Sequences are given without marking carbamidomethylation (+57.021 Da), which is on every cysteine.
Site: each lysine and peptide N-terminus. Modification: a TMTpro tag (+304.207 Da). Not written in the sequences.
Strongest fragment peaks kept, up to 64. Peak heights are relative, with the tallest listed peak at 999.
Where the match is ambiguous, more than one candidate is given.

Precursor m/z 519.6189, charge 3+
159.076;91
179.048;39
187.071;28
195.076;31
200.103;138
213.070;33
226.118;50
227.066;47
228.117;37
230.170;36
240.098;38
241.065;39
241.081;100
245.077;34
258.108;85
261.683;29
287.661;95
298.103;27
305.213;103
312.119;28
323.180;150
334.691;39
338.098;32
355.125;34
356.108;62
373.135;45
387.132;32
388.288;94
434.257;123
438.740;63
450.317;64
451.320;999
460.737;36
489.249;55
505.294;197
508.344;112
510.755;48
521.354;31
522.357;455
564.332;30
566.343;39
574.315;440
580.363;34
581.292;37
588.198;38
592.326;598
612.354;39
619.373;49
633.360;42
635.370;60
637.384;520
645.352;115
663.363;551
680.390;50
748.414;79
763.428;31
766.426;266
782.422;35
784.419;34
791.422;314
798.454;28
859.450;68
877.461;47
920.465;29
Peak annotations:
451.320  y1 +K
522.357  y2 +A
261.683  y2²⁺
637.384  y3 +D
766.426  y4 +E
434.257  b1 +E
505.294  b2 +A
592.326  b3 +S
663.363  b4 +A
791.422  b5 +Q
920.465  b6 +E
619.373  y3-H2O
748.414  y4-H2O
877.461  y5-NH3
438.740  y5-H2O²⁺
574.315  b3-H2O
645.352  b4-H2O
564.332  a3
635.370  a4
763.428  a5
159.076  internal AS
187.071  internal DA
200.103  internal AQ
227.066  internal ED-H2O
240.098  internal QE-H2O
245.077  internal ED
258.108  internal QE
355.125  internal QED-H2O
373.135  internal QED
305.213  whole tag
Potential peptides:
* EASAQEDAK | 99%
Modified residues: only the fixed ones | Chemical formula: C53[13C]14H111N13[15N]4O24 | Theoretical neutral mass: 1555.8339 Da | Mass error: +0.6 ppm | Source protein: Endoplasmic reticulum metallopeptidase 1 (Ermp1, Q3UVK0) | Organism: Mus musculus

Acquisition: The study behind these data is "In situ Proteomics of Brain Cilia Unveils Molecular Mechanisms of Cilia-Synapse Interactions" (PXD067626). organism=Mus musculus. Conditions of this sample: extract: streptavidin-enriched biotinylated proteins; fraction: fraction 1. enzyme=trypsin. Fragmentation = HCD.